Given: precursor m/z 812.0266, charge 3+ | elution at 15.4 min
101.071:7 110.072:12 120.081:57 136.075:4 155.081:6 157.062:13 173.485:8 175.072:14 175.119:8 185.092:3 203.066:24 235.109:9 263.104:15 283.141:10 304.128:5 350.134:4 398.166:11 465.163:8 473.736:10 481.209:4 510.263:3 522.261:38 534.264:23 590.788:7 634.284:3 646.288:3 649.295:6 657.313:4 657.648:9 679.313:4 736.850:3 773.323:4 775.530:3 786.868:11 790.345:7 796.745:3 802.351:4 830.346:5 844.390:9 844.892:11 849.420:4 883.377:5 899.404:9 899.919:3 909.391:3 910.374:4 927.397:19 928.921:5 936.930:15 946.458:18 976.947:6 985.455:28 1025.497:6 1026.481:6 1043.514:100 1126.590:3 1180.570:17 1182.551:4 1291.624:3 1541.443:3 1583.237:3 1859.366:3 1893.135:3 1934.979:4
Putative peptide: SDFDPGQDTYQHPPK[Lactyl]DSSGQR
Est. probability: 90%
Monoisotopic mass: 2433.0469 Da | Error: +4.5 ppm | Intensity explained: 76% | Cleavages seen: 12 of 20 | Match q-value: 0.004 | From protein: Aconitate hydratase, mitochondrial (Aco2, Q99KI0) | Position in protein: 535-555 | Species: Mus musculus | Order not shown by the fragments: S1-D2, G6-Q7, T9-Q11, P14-K15, S17-Q20
Assigned peaks: y1 = 175.119, y5 = 534.264, y6 = 649.295, y8 = 946.458, y8(2+) = 473.736, y9 = 1043.514, y9(2+) = 522.261, y10 = 1180.570, y10(2+) = 590.788, y13(2+) = 786.868, y14(2+) = 844.390, y16(2+) = 936.930, y17(2+) = 985.455, b2 = 203.066, b3 = 350.134, b4 = 465.163, y9-18 = 1025.497, y9-17 = 1026.481, y15-18(2+) = 899.404, y17-17(2+) = 976.947, a2 = 175.072, PG internal = 155.081, DF-28 internal = 235.109, DF internal = 263.104, PGQ internal = 283.141, DPGQ internal = 398.166, Imm-Q = 101.071, Imm-H = 110.072, Imm-F = 120.081, Imm-Y = 136.075, y14(2+) 13C = 844.892

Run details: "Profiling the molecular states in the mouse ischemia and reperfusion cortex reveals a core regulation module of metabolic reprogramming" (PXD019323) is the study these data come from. Sample origin: Mus musculus. The digest was prepared with trypsin. Fragmentation by HCD; spectra measured on Q Exactive Plus.